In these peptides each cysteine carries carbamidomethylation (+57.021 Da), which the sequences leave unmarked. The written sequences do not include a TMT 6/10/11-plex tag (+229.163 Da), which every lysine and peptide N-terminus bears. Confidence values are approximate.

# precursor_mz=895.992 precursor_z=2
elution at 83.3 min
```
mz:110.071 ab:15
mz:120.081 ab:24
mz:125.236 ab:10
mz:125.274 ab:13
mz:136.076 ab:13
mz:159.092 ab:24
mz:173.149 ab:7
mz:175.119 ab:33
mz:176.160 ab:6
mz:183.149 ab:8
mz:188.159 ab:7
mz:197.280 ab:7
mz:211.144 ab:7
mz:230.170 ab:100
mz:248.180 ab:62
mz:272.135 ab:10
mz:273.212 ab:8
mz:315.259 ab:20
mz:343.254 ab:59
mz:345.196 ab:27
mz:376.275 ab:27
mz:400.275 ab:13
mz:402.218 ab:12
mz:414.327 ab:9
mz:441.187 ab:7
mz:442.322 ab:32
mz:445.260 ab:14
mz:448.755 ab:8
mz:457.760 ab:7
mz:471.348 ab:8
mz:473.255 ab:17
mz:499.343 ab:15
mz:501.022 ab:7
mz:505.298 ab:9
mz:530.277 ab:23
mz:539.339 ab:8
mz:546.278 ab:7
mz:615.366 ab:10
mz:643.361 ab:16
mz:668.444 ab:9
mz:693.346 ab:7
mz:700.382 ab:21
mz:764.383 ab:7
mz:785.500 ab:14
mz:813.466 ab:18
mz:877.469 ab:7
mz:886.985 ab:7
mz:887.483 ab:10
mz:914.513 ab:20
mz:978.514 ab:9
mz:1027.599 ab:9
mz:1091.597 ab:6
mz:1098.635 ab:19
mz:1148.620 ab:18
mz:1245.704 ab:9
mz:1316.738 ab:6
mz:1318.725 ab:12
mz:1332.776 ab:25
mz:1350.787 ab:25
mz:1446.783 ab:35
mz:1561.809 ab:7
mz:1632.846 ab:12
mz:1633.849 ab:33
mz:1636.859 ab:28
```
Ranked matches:
#1 DGAGLGLTLAFAWNR: 0.99
PTMs: only the fixed ones
Molecular formula: C79[13C]4H128N21[15N]O22
Theoretical neutral mass: 1789.9678 Da
Intensity explained: 50%
Bonds covered: 13 of 14
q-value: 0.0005
Order taken from the database: W13-N14
Peak labels:
- 120.081: imm F
- 159.092: imm W
- 175.119: y1
- 230.170: whole tag
- 272.135: y2-NH3
- 345.196: b1
- 402.218: b2
- 445.260: a3
- 473.255: b3
- 530.277: b4
- 546.278: y4
- 615.366: a5
- 643.361: b5
- 693.346: y5
- 700.382: b6
- 764.383: y6
- 813.466: b7
- 877.469: y7
- 886.985: parent-H2O^2
- 887.483: parent-NH3^2
- 914.513: b8
- 978.514: y8
- 1027.599: b9
- 1091.597: y9
- 1098.635: b10
- 1148.620: y10
- 1245.704: b11
- 1316.738: b12
- 1318.725: y12
- 1446.783: y14

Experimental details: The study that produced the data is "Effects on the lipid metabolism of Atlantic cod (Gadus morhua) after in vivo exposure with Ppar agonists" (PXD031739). The sample under study is from Gadus morhua. Sample details: material: liver. The peptides result from digestion with trypsin. For these measurements the instrument was Q Exactive and fragmentation was done by HCD.